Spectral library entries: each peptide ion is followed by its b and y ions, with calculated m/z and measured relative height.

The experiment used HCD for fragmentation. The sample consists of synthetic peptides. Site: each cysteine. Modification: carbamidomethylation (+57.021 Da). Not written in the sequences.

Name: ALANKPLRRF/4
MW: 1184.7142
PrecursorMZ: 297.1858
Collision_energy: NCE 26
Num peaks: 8
185.1284 7 b2
310.8593 7 y7^3
334.5383 30 y8^3
344.7163 31 y5^2
372.2330 12 y9^3
408.7638 33 y6^2
465.7852 88 y7^2
501.3038 100 y8^2

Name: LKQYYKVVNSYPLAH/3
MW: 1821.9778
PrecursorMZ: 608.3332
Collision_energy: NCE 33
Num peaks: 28
156.0768 100 y1
219.1290 2 y4^2
227.1139 39 y2
242.1863 21 b2
340.1979 4 y3
370.2449 13 b3
412.7369 1 b6^2
437.2507 63 y4
462.2711 4 b7^2
511.8053 2 b8^2
533.3082 4 b4
564.3140 8 y10^2
600.3140 11 y5
645.8457 6 y11^2
687.3461 12 y6
693.8745 1 b11^2
696.3715 5 b5
727.3774 7 y12^2
791.4066 11 y13^2
801.3890 17 y7
824.4665 2 b6
855.4541 3 y14^2
900.4574 12 y8
923.5349 3 b7
999.5258 8 y9
1127.6207 6 y10
1290.6841 2 y11
1386.7416 2 b11

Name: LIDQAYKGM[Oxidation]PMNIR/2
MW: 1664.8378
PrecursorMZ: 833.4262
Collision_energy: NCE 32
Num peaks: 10
175.1190 44 y1
227.1754 51 b2
342.2024 49 b3
541.2980 54 b5
630.3392 100 y5
776.8842 34 y13^2
834.3961 83 y7
962.4910 67 y8
1125.5543 40 y9
1196.5914 34 y10

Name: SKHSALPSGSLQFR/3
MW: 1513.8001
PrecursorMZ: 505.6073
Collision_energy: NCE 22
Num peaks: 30
175.1190 2 y1
216.1343 3 b2
256.1348 1 b5^2
282.1686 3 y4^2
312.6768 19 b6^2
322.1874 5 y2
325.6847 2 y5^2
353.1932 1 b3
354.1954 4 y6^2
361.2032 13 b7^2
404.7192 17 b8^2
433.2299 8 b9^2
440.2252 2 b4
446.2378 100 y8^2
450.2459 17 y3
476.7460 9 b10^2
502.7798 6 y9^2
511.2623 6 b5
533.2880 6 b11^2
563.3300 9 y4
597.3173 3 b12^2
624.3464 43 b6
650.3439 14 y12^2
650.3621 14 y5
707.3835 22 y6
794.4155 23 y7
808.4312 2 b8
865.4526 2 b9
891.4683 21 y8
952.4847 2 b10

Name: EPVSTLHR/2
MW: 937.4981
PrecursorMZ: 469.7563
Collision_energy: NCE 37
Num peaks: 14
175.1190 46 y1
227.1026 2 b2
263.6584 3 y4^2
307.1745 9 y5^2
312.1779 31 y2
326.1711 1 b3
356.7086 1 y6^2
405.2350 2 y7^2
425.2619 30 y3
526.3096 33 y4
613.3416 100 y5
712.4100 39 y6
764.3937 1 b7
809.4628 2 y7

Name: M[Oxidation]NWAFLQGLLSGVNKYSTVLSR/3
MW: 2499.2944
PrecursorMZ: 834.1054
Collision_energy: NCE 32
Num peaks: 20
175.1190 13 y1
262.0856 76 b2
448.1649 77 b3
519.2020 21 b4
534.2958 11 y9^2
655.8568 14 y12^2
662.3832 26 y6
712.3988 32 y13^2
797.4516 52 y15^2
825.4465 43 y7
861.4809 43 y16^2
918.0229 35 y17^2
991.5571 81 y18^2
1027.0757 100 y19^2
1067.5844 30 y9
1120.1154 14 y20^2
1223.6743 27 y11
1310.7063 54 y12
1423.7904 30 y13
1593.8959 15 y15

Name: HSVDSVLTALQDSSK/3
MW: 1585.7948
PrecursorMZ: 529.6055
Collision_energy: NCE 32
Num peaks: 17
147.1128 43 y1
225.0982 19 b2
313.1506 17 b6^2
321.1768 49 y3
324.1666 14 b3
436.2038 24 y4
439.1936 21 b4
526.2256 62 b5
564.2624 41 y5
625.2940 86 b6
677.3359 80 b13^2
677.3464 80 y6
738.3781 31 b7
748.3835 62 y7
849.4312 100 y8
910.4629 16 b9
962.5153 15 y9

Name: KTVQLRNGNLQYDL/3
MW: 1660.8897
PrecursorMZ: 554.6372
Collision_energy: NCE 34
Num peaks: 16
132.1019 78 y1
230.1499 9 b2
247.1288 57 y2
329.2183 5 b3
410.1922 7 y3
449.2669 7 b8^2
457.2769 3 b4
506.2883 100 b9^2
562.8304 55 b10^2
626.8597 65 b11^2
708.3913 7 b12^2
726.4621 4 b6
765.9048 20 b13^2
1011.5694 14 b9
1124.6534 21 b10
1252.7120 7 b11

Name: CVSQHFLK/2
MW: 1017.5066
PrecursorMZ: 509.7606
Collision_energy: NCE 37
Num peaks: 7
147.1128 87 y1
260.1064 21 b2
260.1969 23 y2
380.2110 23 y6^2
407.2653 28 y3
544.3242 44 y4
759.4148 100 y6

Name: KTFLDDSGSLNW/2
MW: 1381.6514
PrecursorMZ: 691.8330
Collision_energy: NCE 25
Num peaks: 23
205.0972 74 y1
230.1499 4 b2
319.1401 73 y2
377.2183 4 b3
432.2242 6 y3
476.2245 4 b9^2
490.3024 14 b4
519.2562 3 y4
532.7666 4 b10^2
576.2776 2 y5
589.7880 11 b11^2
605.3293 13 b5
663.3097 2 y6
720.3563 13 b6
778.3366 2 y7
807.3883 8 b7
864.4098 11 b8
893.3635 2 y8
951.4418 49 b9
1006.4476 2 y9
1064.5259 91 b10
1153.5160 2 y10
1178.5688 100 b11

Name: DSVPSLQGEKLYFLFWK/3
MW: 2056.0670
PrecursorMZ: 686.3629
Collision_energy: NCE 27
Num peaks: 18
147.1128 2 y1
203.0663 6 b2
302.1347 3 b3
333.1921 3 y2
480.2605 2 y3
572.8313 1 y8^2
593.3446 1 y4
665.8633 1 y10^2
729.8926 2 y11^2
740.4130 2 y5
786.4347 2 y12^2
829.9507 5 y13^2
878.4771 100 y14^2
903.4763 2 y6
928.0113 4 y15^2
1016.5604 1 y7
1144.6554 1 y8
1330.7194 1 y10

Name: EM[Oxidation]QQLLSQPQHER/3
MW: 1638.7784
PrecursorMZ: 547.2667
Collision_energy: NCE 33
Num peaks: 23
175.1190 8 y1
221.1139 1 y3^2
277.0853 6 b2
304.1616 5 y2
333.6695 33 y5^2
397.6988 2 y6^2
405.1439 2 b3
441.2148 34 y7^2
441.2205 34 y3
497.7569 22 y8^2
533.2025 5 b4
554.2989 16 y9^2
569.2791 6 y4
618.3282 5 y10^2
646.2865 8 b5
666.3318 100 y5
682.3575 4 y11^2
759.3705 1 b6
794.3904 7 y6
846.4026 1 b7
881.4224 26 y7
994.5065 8 y8
1107.5906 3 y9

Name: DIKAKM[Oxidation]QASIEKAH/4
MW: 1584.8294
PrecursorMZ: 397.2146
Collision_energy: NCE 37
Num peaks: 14
156.0768 100 y1
227.1139 35 y2
229.1183 5 b2
299.1714 4 y5^2
342.6874 2 y6^2
355.2088 15 y3
378.2060 1 y7^2
428.2504 5 b4
453.2467 2 y12^3
484.2514 21 y4
597.3355 6 y5
680.3687 2 b12^2
684.3675 9 y6
755.4046 3 y7